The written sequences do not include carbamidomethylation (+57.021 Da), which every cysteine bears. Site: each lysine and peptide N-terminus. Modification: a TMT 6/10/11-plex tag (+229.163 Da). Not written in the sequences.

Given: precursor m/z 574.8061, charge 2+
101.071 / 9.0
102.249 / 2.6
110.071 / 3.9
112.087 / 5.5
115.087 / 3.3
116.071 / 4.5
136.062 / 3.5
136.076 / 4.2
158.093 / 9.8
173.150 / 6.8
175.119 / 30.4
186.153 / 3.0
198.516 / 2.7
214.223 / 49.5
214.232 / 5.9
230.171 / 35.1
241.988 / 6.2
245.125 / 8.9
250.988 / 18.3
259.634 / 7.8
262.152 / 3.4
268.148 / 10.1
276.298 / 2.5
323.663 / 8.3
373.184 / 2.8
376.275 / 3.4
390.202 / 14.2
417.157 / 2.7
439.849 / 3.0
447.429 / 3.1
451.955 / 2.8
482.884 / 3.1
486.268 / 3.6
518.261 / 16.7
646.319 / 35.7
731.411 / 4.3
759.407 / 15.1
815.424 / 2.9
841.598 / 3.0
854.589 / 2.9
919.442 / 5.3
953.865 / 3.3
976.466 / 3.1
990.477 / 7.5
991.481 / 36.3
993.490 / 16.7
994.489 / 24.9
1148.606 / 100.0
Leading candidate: CQQLQSR
Assignment confidence: 98%
Alternatives: -
Modified residues: only the fixed ones
Formula: C43[13C]4H82N15[15N]O15S
Monoisotopic mass: 1147.5971 Da
Error: +0.5 ppm
Explained intensity: 52%
Backbone bonds with an ion: 6 of 6
Precursor neutral mass: 1147.598 Da
Explained peaks: 101.071 [imm Q], 112.087 [imm R-NH3], 158.093 [y1-NH3+], 175.119 [y1+], 230.171 [tag ion], 245.125 [y2-NH3+], 262.152 [y2+], 373.184 [y3-NH3+], 390.202 [b1+], 486.268 [y4-NH3+], 518.261 [b2+], 646.319 [b3+], 731.411 [a4+], 759.407 [b4+], 1148.606 [parent+]

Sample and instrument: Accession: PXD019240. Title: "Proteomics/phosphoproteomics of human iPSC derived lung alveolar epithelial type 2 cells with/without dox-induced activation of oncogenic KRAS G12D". The sample was obtained from Homo sapiens. The sample: strain: iPSC line with NKX2-1 GFP and SFTPC tdTomato reporters; material: iPSC-derived alveolar epithelial type 2 cells; genotype: doxycycline-inducible KRAS G12D in AAVS1; extract: whole proteome; tmt mix: doxycycline vs vehicle. Proteins were proteolysed with trypsin. The experiment used Q Exactive HF-X as its mass spectrometer. Fragment m/z values are singly charged equivalents where a charge could be assigned, and as recorded otherwise.